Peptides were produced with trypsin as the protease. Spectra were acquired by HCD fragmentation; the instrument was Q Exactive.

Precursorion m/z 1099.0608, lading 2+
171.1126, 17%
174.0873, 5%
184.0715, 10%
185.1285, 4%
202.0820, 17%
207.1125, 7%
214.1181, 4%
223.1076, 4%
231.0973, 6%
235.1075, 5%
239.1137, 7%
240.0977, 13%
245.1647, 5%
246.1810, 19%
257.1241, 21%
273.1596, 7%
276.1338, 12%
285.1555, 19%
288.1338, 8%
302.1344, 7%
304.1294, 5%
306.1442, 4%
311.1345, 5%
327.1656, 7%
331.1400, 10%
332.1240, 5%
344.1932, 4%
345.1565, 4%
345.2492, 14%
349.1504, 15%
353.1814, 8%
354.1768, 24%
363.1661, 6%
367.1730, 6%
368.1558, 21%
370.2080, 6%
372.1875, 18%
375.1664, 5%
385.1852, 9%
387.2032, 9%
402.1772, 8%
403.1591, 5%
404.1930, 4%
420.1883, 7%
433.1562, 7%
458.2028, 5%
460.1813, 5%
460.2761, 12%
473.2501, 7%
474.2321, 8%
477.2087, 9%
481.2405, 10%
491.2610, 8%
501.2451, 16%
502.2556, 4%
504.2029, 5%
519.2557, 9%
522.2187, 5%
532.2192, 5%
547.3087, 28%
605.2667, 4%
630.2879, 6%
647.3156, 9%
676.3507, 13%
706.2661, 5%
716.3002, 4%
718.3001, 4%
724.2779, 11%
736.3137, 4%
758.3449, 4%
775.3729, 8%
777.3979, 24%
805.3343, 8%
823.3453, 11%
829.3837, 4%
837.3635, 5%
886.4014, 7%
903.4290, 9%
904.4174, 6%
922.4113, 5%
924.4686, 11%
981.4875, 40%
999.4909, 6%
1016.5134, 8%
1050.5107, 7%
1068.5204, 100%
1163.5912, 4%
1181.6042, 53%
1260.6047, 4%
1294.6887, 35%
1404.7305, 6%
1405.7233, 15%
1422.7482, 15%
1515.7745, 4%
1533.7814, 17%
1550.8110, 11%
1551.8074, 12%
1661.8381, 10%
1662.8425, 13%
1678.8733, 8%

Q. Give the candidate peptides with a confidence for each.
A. AVNSFQQQLISGFTESDVVK, confident

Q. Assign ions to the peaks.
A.
ion	m/z
y2	246.1810
y3	345.2492
y4	460.2761
y5	547.3087
y6	676.3507
y7	777.3979
y8	924.4686
y9	981.4875
y10	1068.5204
y11	1181.6042
y12	1294.6887
y13	1422.7482
y14	1550.8110
y15	1678.8733
b2	171.1126
b3	285.1555
b4	372.1875
b5	519.2557
b6	647.3156
b7	775.3729
b8	903.4290
b9	1016.5134
y10-H2O	1050.5107
y11-H2O	1163.5912
y13-H2O	1404.7305
y13-NH3	1405.7233
y14-NH3	1533.7814
y15-NH3	1661.8381
b4-H2O	354.1768
b5-H2O	501.2451
b6-NH3	630.2879
b7-NH3	758.3449
b8-NH3	886.4014
b9-NH3	999.4909
a4	344.1932
a5	491.2610
internal NS-CO	174.0873
internal NS-H2O	184.0715
internal NS	202.0820
internal SF-CO	207.1125
internal VN	214.1181
internal TE	231.0973
internal SF	235.1075
internal QQ	257.1241
internal FQ	276.1338
internal GFT-H2O	288.1338
internal SDV	302.1344
internal GFT	306.1442
internal NSF-H2O	331.1400
internal SFQ-H2O	345.1565
internal NSF	349.1504
internal SFQ	363.1661
internal QQL	370.2080
internal QQQ	385.1852
internal FQQ	404.1930
internal TESD	433.1562
internal NSFQ	477.2087
y14 13C	1551.8074
y15-NH3 13C	1662.8425

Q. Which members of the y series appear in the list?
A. y2, y3, y4, y5, y6, y7, y8, y9, y10, y11, y12, y13, y14 and y15.

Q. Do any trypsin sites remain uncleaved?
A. Missed sites: 0.